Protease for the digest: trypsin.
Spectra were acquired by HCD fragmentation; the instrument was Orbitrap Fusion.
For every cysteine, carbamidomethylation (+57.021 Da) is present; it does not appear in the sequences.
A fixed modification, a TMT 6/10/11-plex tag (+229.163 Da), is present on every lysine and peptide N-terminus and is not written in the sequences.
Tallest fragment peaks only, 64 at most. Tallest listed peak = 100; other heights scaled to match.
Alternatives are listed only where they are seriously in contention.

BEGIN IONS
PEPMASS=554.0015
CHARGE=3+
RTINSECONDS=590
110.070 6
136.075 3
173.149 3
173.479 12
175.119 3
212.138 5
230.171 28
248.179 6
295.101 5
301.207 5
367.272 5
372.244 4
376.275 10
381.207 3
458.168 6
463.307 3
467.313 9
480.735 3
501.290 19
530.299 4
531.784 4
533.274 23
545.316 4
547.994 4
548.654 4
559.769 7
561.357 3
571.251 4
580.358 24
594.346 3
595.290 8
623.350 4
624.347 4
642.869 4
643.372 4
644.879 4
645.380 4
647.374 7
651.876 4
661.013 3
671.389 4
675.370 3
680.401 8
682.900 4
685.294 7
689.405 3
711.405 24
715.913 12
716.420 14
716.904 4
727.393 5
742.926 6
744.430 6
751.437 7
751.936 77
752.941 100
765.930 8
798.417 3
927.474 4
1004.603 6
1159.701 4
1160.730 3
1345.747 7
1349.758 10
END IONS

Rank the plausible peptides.
1. AAEPEAEKK [confident]

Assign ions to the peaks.
230.17 = tag ion | 580.36 = y6++ | 501.29 = b3 | 376.28 = y1 | 467.31 = y4++ | 680.40 = y8++ | 727.39 = b5 | 301.21 = b1 | 367.27 = y2++ | 645.38 = y7++ isotope | 547.99 = precursor-H2O+++ | 671.39 = y8-H2O++ | 372.24 = b2 | 643.37 = b8++ isotope | 1159.70 = y6 | 927.47 = b7 | 644.88 = y7++ | 642.87 = b8++ | 798.42 = b6

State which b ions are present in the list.
b1, b2, b3, b5, b6, b7 and b8.

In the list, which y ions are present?
y1, y2, y4, y6, y7 and y8.

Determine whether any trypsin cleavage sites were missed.
1 in total, after K8.

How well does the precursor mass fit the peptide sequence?
The m/z calculates to 554.0010, so the error is +0.9 ppm.